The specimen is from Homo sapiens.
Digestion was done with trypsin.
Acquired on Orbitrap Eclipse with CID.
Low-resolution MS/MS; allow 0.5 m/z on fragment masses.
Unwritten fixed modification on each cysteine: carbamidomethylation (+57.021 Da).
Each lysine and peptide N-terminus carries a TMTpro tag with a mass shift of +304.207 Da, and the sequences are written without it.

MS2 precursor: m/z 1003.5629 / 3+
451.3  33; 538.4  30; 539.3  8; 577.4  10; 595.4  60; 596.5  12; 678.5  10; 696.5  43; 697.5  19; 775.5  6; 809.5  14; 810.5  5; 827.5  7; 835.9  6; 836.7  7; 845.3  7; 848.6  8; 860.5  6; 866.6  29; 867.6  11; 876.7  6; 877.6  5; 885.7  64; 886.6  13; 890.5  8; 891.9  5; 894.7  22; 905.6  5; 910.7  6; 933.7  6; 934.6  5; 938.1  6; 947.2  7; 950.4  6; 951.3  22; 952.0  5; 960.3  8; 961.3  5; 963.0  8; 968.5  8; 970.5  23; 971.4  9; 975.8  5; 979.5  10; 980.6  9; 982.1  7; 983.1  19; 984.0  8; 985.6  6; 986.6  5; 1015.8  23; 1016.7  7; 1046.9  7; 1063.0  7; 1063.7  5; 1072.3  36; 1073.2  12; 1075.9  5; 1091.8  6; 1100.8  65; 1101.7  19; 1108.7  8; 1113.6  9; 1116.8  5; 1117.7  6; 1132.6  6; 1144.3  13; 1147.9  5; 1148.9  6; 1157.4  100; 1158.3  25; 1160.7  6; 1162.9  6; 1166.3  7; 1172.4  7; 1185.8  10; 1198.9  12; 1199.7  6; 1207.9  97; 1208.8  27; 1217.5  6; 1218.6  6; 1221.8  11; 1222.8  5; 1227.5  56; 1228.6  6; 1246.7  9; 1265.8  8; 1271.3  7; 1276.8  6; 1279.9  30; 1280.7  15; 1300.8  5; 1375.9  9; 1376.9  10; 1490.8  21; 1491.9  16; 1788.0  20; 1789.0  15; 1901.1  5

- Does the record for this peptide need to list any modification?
  No reportable modification.

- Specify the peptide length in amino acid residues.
  22 amino acid residues.

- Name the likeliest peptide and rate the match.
  - ILLMDLNEEDPTVLELGITGSK, probability 99%

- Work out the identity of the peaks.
  y1+: 451.3
y2+: 538.4
y3+: 595.4
y4+: 696.5
y5+: 809.5
y6+: 866.6
y7+: 979.5
y8+: 1108.7
y9+: 1221.8
b4+: 775.5
b5+: 890.5
b8+: 1246.7
b9+: 1375.9
b10+: 1490.8
b13+: 1788.0
b13++: 894.7
b14+: 1901.1
b14++: 951.3
b15++: 1015.8
b16++: 1072.3
b17++: 1100.8
b18++: 1157.4
b19++: 1207.9
b21++: 1279.9
y3-H2O+: 577.4
y4-H2O+: 678.5
y6-H2O+: 848.6
b6-H2O+: 985.6
b13-H2O++: 885.7
b19-H2O++: 1198.9
b20-H2O++: 1227.5
y2+ 13C: 539.3
y3+ 13C: 596.5
y4+ 13C: 697.5
y5+ 13C: 810.5
y6+ 13C: 867.6
y9+ 13C: 1222.8
b10+ 13C: 1491.9
b13+ 13C: 1789.0

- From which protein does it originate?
  Serum paraoxonase/arylesterase 1 (PON1, P27169), residues 85 to 106.

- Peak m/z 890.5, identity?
  The identity of the m/z 890.5 peak is b5+: the first 5 residues (ILLMD), charge 1+.